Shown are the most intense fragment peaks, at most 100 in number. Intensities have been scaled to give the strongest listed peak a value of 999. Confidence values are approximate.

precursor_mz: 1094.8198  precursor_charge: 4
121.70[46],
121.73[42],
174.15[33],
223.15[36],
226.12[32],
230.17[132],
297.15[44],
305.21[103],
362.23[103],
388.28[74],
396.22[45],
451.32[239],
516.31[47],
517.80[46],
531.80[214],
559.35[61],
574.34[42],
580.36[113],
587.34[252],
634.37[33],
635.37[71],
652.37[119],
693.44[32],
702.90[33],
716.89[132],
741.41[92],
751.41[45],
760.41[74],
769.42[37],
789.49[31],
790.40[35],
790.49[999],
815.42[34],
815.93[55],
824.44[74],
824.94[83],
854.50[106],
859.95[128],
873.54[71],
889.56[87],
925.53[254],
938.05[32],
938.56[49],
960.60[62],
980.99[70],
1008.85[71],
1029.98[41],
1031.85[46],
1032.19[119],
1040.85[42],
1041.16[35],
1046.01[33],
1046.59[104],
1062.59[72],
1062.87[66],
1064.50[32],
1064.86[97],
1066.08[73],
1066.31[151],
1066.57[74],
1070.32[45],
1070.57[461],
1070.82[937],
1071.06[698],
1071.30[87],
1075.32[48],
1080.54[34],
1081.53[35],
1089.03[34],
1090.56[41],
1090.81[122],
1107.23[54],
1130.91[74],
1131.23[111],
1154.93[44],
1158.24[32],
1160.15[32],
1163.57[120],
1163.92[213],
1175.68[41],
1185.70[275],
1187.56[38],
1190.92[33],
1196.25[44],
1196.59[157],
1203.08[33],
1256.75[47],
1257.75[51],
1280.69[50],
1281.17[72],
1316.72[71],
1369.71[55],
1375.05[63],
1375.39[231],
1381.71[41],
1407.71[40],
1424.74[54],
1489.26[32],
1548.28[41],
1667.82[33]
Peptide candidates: {"(+304.21)-GPGAPGLAHLQESQAGS(+79.97)DTDVEEGK(+304.21)APQAVPLEK(+304.21)": "80%", "(+304.21)-GPGAPGLAHLQESQAGSDT(+79.97)DVEEGK(+304.21)APQAVPLEK(+304.21)": "20%"}
Protein: Mediator of DNA damage checkpoint protein 1 (MDC1, Q14676) | Position in protein: 360-393
Ion assignments, taking the likeliest candidate: y4 790.49 | y8 1185.70 | b8 925.53 | b4 587.34 | y1 451.32 | b9^2+ 531.80 | b30^3+ iso1 1196.59 | b12^2+ 716.89 | b15^2+ 859.95 | b11^2+ 652.37 | y2 580.36 | b7 854.50 | b1 362.23 | intact tag 305.21 | b6 741.41 | y5 889.56 | b14^2+ iso1 824.94 | b14^2+ 824.44 | b13^2+ 760.41 | b9 1062.59 | y11^2+ 873.54 | y6 960.60 | a4 559.35 | b14-H2O^2+ iso1 815.93 | y9 iso1 1257.75 | y19-H3PO4^2+ 1280.69 | y12^2+ iso1 938.56 | y9 1256.75 | b3 516.31 | b13-H2O^2+ 751.41 | prec-H3PO4^4+ 1070.32 | PQAV internal 396.22 | APQ internal 297.15 | b30^3+ 1196.25 | b10 1175.68 | b14-H2O^2+ 815.42 | y16^2+ 1160.15 | PGA internal 226.12 | b26^3+ 1064.50 | y3 693.44 | y12^2+ 938.05

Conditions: The study covers Homo sapiens and Bos taurus. Experimental condition: strain: Expi293; material: cell line tryptic peptides; treatment: pooled quench conditions; extract: phosphopeptide enriched (Zr IMAC); pooled channels: Tris, hydroxylamine, methylamine quench. Digestion enzyme: trypsin. The fragmentation method was HCD, and the measurements were made on Orbitrap Ascend.